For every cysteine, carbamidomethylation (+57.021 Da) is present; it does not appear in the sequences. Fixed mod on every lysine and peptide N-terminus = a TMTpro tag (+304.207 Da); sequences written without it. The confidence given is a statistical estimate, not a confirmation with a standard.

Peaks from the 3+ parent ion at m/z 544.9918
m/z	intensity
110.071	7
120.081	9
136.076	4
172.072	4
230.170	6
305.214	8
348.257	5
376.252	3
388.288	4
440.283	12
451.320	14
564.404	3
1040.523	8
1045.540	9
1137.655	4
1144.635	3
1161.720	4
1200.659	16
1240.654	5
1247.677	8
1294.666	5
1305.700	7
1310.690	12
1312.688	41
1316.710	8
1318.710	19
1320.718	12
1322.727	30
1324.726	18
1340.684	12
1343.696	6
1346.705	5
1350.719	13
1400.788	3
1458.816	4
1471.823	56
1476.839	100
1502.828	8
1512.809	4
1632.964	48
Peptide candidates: unidentified

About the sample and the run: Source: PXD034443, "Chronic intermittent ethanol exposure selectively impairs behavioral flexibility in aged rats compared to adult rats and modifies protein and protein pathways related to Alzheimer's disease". This one is from Rattus norvegicus. Conditions of this sample: material: hippocampus; time: young adult (8 weeks old at start); tmt mix: ethanol gavage and water gavage rats; fraction: 14. Proteolytic enzyme: trypsin. These spectra were measured on Q Exactive HF.